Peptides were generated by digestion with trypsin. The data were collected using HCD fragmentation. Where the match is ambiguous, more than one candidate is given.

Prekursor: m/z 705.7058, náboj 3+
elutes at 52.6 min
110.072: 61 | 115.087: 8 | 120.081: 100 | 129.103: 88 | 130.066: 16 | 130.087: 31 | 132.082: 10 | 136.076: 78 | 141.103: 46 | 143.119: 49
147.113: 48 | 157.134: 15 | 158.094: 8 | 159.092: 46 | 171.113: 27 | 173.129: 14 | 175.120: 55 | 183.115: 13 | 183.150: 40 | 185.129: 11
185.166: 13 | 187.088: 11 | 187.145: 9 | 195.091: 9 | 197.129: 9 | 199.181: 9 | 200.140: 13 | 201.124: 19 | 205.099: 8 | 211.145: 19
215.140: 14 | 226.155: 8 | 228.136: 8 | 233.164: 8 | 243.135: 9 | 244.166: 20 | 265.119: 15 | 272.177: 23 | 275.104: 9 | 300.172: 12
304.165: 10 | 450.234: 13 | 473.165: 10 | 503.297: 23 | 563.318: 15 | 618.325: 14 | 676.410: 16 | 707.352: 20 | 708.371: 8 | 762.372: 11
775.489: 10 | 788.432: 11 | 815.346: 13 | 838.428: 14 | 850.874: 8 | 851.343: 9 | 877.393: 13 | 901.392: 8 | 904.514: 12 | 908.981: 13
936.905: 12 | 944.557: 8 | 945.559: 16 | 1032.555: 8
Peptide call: QVLGGNLASDQQEVLLSSTR (0.90)
Modified residues: none; Elemental formula: C88H151N27O33; Calculated mass: 2114.0968 Da; Share of listed intensity explained: 11%; Bond coverage: 6 of 19; Precursor neutral mass: 2114.096 Da; Order not shown by the fragments: Q1-V2, L3-Q12, E13-V14, S17-T19
Annotated peaks: 175.12 y1, 676.41 y6, 563.32 y5, 450.23 y4, 200.14 a2, 904.51 y8, 158.09 y1-17, 228.14 b2, 708.37 y13-18^2